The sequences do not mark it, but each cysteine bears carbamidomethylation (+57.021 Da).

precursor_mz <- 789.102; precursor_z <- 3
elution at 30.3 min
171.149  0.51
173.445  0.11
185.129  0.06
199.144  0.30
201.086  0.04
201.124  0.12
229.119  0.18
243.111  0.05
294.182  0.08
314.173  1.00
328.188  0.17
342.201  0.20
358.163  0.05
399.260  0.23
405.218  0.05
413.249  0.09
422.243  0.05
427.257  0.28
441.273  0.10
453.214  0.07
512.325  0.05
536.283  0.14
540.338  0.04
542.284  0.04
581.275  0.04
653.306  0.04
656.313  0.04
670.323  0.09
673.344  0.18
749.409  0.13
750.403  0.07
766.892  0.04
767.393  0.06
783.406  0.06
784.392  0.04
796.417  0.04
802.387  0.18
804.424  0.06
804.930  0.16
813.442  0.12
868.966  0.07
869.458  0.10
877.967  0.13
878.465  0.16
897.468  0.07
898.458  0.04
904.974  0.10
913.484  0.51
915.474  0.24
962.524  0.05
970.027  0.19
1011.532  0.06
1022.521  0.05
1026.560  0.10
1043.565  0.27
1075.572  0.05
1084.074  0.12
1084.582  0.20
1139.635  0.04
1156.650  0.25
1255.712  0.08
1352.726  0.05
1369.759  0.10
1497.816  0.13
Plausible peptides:
* VVDLIAEQGANVIKLEHNQFK 99%
PTMs: none | Elemental formula: C106H173N29O32 | Theoretical neutral mass: 2364.2801 Da | Share of listed intensity explained: 87% | Backbone bonds with an ion: 17 of 20 | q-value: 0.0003 | Species: Fusobacterium nucleatum | Observed mass: 2364.284 Da | Residues the ladder does not order: G9-A10, F20-K21
Explained peaks:
  294.182 y2
  422.243 y3
  536.283 y4
  673.344 y5
  802.387 y6
  915.474 y7
  1043.565 y8
  1156.650 y9
  1255.712 y10
  1369.759 y11
  1497.816 y13
  749.409 y13++
  813.442 y14++
  877.967 y15++
  913.484 y16++
  970.027 y17++
  1026.560 y18++
  1084.074 y19++
  199.144 b2
  314.173 b3
  427.257 b4
  540.338 b5
  405.218 y3-NH3
  656.313 y5-NH3
  897.468 y7-H2O
  898.458 y7-NH3
  1139.635 y9-NH3
  1352.726 y11-NH3
  804.424 y14-H2O++
  804.930 y14-NH3++
  868.966 y15-H2O++
  869.458 y15-NH3++
  904.974 y16-NH3++
  1075.572 y19-NH3++
  171.149 a2
  399.260 a4
  185.129 internal IA
  201.086 internal AE
  201.124 internal DL-CO
  229.119 internal DL
  243.111 internal NQ
  328.188 internal VDL
  342.201 internal DLI
  441.273 internal VDLI
  878.465 y15++ 13C
  1084.582 y19++ 13C

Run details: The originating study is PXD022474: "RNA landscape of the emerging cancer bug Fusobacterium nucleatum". In terms of species, the sample is from Fusobacterium nucleatum subsp. nucleatum ATCC 23726. Recorded for this sample: strain: ATCC 23726. The proteins were cleaved with trypsin. Note that the data were acquired on Orbitrap Fusion with HCD fragmentation.